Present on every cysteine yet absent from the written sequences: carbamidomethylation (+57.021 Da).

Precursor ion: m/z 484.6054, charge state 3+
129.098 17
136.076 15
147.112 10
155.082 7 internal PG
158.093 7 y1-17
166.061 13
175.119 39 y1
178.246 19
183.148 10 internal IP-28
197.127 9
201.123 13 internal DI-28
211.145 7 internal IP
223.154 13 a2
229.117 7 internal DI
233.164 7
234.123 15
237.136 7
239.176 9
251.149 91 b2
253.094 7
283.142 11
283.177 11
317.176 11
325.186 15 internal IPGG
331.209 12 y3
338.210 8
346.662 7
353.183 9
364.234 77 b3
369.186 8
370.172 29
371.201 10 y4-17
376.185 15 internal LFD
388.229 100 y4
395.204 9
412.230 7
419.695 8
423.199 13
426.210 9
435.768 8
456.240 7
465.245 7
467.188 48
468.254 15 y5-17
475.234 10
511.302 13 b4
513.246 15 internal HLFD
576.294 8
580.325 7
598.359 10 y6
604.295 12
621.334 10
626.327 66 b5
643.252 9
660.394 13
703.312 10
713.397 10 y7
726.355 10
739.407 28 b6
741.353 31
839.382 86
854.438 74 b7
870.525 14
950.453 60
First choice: IHLFDIDIPGGVR, probability 99%
PTMs: none
Chemical formula: C67H106N18O18
Precursor mass error: +0.8 ppm
Explained intensity: 52%
Bond coverage: 9 of 12
Measured neutral mass: 1450.794 Da
Order not fixed by the main ion series: I1-H2, I8-P9, G11-V12

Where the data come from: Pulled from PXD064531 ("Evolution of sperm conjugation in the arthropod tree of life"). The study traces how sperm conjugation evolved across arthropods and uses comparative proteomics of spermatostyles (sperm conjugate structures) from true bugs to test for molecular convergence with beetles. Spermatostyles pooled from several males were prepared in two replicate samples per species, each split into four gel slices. Experimental condition: organism: Cuerna striata; material: spermatostyles (pooled from several males); extract: SDS-PAGE gel slice, in-gel tryptic digest; fraction: gel slice 3. Proteins were subjected to digestion with trypsin. The instrument used was Orbitrap Fusion Lumos.